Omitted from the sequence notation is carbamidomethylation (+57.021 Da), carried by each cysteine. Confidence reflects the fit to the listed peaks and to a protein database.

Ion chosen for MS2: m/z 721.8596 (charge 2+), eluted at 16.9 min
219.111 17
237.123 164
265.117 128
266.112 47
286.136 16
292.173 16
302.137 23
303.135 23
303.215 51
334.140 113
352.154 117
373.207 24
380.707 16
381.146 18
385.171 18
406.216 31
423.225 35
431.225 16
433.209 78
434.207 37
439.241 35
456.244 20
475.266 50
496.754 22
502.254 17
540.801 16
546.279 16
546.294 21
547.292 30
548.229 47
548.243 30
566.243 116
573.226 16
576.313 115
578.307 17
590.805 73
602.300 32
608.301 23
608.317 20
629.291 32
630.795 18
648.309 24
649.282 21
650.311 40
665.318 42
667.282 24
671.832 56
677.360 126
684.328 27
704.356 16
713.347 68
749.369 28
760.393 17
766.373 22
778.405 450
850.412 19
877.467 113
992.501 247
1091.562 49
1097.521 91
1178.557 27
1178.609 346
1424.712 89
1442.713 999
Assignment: TYSVDVTTTGDRK [confident]
Precursor mass error: -0.2 ppm; Intensity explained: 76%; Cleavages seen: 9 of 12; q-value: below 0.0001; Measured neutral mass: 1441.705 Da
Peak labels:
* 237.123 = a2
* 265.117 = b2
* 302.137 = int SVD
* 303.215 = y2
* 334.140 = b3-H2O
* 352.154 = b3
* 380.707 = y7-H2O²⁺
* 433.209 = b4-H2O
* 439.241 = y8²⁺
* 475.266 = y4
* 496.754 = y9²⁺
* 546.294 = y10²⁺
* 548.229 = b5-H2O
* 566.243 = b5
* 576.313 = y5
* 665.318 = b6
* 677.360 = y6
* 713.347 = precursor-NH3²⁺
* 760.393 = y7-H2O
* 766.373 = b7
* 778.405 = y7
* 877.467 = y8
* 992.501 = y9
* 1091.562 = y10
* 1178.609 = y11
* 1442.713 = precursor

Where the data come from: Material from Brucella abortus was analysed. Sample details: material: cell lysate; extract: Strep-tag affinity pull-down of MpcA (MagStrep XT beads). Enzyme used for proteolysis: trypsin. Acquired on timsTOF Pro.